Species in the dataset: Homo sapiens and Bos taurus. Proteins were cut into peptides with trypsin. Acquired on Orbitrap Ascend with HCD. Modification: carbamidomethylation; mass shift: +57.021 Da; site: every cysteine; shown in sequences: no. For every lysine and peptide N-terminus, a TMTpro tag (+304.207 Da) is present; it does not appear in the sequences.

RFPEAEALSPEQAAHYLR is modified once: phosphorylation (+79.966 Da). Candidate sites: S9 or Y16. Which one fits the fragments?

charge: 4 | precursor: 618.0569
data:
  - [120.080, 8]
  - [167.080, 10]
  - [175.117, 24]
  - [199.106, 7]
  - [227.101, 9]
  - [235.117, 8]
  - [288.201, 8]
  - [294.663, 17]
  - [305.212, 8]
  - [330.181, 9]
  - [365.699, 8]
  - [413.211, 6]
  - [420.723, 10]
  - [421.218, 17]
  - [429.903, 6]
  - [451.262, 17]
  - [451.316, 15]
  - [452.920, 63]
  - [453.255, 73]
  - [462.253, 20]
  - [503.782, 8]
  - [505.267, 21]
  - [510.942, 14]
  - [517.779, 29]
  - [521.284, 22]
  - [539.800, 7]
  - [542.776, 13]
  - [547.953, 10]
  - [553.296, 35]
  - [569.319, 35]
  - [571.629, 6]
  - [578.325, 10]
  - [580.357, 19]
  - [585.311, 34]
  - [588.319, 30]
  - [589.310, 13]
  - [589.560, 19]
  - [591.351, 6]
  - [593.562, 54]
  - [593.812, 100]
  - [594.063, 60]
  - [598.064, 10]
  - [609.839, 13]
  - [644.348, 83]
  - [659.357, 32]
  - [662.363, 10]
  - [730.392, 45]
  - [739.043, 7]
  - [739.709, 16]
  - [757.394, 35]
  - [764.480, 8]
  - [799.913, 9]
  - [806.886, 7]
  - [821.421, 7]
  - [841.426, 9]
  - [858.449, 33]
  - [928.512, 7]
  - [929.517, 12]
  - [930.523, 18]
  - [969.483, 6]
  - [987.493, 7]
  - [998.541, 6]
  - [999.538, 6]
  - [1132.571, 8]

y5 at 659.357, y6 at 730.392 and y7 at 858.449 can be matched with the modification on S9, but not with it on Y16. S9 is the site: RFPEAEALS[Phospho]PEQAAHYLR.

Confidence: 99%
Marked peaks:
175.117	y1
288.201	y2
451.262	y3
588.319	y4
294.663	y4++
659.357	y5
330.181	y5++
730.392	y6
365.699	y6++
858.449	y7
987.493	y8
542.776	y9++
453.255	b5++
517.779	b6++
553.296	b7++
609.839	b8++
841.426	y7-NH3
421.218	y7-NH3++
969.483	y8-H2O
591.351	b2-NH3
644.348	b9-H3PO4++
757.394	b11-H3PO4++
821.421	b12-H3PO4++
593.562	p-H3PO4++++
199.106	int. PE-CO
227.101	int. PE
120.080	immonium F
305.212	tag ion
593.812	p-H3PO4++++ M+1
594.063	p-H3PO4++++ M+2